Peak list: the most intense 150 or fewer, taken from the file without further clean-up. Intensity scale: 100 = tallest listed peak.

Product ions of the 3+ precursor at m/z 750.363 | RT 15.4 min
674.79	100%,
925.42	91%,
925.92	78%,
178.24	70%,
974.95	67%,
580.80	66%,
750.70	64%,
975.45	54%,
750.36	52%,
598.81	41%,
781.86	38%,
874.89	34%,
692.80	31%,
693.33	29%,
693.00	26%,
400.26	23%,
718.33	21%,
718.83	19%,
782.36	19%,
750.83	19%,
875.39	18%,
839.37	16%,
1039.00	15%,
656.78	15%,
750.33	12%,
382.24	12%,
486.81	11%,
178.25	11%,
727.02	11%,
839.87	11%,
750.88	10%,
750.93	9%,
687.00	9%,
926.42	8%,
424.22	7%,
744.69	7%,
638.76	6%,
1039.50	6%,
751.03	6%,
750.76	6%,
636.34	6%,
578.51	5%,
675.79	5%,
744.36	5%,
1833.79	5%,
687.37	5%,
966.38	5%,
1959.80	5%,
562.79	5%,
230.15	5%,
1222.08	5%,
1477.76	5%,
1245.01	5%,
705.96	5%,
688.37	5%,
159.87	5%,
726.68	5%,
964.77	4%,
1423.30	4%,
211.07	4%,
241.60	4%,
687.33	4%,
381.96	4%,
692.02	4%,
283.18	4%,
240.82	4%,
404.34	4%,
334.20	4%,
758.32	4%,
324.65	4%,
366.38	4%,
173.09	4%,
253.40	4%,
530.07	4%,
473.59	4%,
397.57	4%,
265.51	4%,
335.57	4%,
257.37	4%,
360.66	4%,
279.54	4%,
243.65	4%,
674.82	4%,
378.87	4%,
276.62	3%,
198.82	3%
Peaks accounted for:
m/z 424.22: y7(2+)
m/z 781.86: y14(2+)
m/z 839.37: y15(2+)
m/z 874.89: y16(2+)
m/z 925.42: y17(2+)
m/z 974.95: y18(2+)
m/z 1039.00: y19(2+)
m/z 693.00: y19(3+)
m/z 726.68: y20(3+)
m/z 173.09: b2
m/z 400.26: b4
m/z 687.37: b7
m/z 283.18: b3-18
m/z 382.24: b4-18
m/z 744.36: parent-18(3+)
m/z 750.36: parent(3+)
m/z 693.33: y19(3+) 13C
m/z 727.02: y20(3+) 13C
m/z 744.69: parent-18(3+) 13C
m/z 750.70: parent(3+) 13C
m/z 782.36: y14(2+) 13C
m/z 839.87: y15(2+) 13C
m/z 875.39: y16(2+) 13C
m/z 925.92: y17(2+) 13C
m/z 926.42: y17(2+) 13C2
m/z 975.45: y18(2+) 13C
m/z 1039.50: y19(2+) 13C
Interpretation: ATKVTADGEQTGQDAERTNTR 90%
Molecular formula: C88H149N31O38; Share of listed intensity explained: 52%; Backbone bonds with an ion: 8 of 20; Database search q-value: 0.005; Taxon: Homo sapiens; Order not shown by the fragments: G8-D14, A15-R21

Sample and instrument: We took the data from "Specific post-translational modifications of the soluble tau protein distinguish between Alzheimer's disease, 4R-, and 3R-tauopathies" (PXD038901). Sample origin: Homo sapiens. The sample: material: post mortem brain cortex. Protein digestion was performed with trypsin. The instrument in this experiment was Orbitrap Fusion Lumos; ions were fragmented by HCD.